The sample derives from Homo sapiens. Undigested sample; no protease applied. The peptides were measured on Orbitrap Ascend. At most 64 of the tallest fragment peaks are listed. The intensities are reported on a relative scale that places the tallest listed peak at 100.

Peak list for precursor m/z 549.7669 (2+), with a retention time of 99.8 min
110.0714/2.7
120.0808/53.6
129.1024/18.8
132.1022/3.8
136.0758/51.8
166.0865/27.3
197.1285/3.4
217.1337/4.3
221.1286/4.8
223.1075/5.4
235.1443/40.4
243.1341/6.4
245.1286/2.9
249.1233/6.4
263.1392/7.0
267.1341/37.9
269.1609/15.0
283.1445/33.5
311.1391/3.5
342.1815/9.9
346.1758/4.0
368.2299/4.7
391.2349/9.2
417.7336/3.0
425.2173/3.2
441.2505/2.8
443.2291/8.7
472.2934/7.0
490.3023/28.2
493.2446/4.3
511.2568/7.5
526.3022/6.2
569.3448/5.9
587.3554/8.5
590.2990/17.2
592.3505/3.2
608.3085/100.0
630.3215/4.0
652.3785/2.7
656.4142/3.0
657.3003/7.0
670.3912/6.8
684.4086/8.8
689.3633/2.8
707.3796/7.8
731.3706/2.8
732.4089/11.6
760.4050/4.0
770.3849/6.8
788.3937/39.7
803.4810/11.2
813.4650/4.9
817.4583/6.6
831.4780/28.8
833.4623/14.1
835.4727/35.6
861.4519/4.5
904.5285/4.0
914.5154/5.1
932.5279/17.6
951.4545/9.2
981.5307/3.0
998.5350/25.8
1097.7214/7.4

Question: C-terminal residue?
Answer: Leucine or isoleucine, i.e. L/I.

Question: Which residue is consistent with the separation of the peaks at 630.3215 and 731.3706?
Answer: Subtraction gives 101.0491, which matches the residue mass of threonine (T) (101.0477).

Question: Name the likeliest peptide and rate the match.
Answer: FYGTFDVHL (0.99)

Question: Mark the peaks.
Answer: Imm-H (110.0714) | Imm-F (120.0808) | y1 (132.1022) | Imm-Y (136.0758) | y2 (269.1609) | a2 (283.1445) | b2 (311.1391) | y3 (368.2299) | y5 (630.3215) | y6 (731.3706) | y7-H2O (770.3849) | y7 (788.3937) | y8 (951.4545)
Probable co-eluting peptide: VYKVPPFTF, 2+, precursor 549.31. Ions: y1 (166.0865) | b2 (263.1392) | y2 (267.1341) | b3 (391.2349) | b4 (490.3023) | y4 (511.2568) | b5 (587.3554) | y5 (608.3085) | b6 (684.4086) | y6 (707.3796) | b7 (831.4780) | y7 (835.4727) | b8 (932.5279) | y8 (998.5350)